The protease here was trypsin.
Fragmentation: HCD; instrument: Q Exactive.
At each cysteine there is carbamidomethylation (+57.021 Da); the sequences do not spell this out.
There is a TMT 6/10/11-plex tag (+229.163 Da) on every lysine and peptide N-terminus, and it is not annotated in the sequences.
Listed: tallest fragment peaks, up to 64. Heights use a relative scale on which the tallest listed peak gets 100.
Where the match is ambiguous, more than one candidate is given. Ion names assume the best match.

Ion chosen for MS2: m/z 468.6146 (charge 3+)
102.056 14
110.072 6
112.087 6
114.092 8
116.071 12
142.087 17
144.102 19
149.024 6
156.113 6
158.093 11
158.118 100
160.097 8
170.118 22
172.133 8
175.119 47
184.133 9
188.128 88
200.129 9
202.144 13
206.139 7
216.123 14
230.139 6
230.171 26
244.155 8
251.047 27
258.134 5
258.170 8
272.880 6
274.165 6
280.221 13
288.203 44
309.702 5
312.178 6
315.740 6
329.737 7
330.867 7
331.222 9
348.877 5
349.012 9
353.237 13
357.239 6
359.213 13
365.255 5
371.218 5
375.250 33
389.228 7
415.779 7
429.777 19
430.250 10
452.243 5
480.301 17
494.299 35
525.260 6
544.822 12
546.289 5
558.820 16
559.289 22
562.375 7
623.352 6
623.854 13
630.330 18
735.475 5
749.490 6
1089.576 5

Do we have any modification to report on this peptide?
No, there is none to report.

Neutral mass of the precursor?
1402.822 Da, obtained as 3 × (m/z − 1.00728).

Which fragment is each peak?
y1	175.119
y2	288.203
y4	546.289
b2++	329.737
b3++	365.255
b4++	429.777
b5++	494.299
b6++	558.820
y1-NH3	158.093
Imm-E	102.056
Imm-R-NH3	112.087
intact tag	230.171

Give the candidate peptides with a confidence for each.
{"KAAEEELR": "high"}

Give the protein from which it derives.
Sterile alpha motif domain-containing protein 9-like (Samd9l, Q69Z37), residues 374 to 381.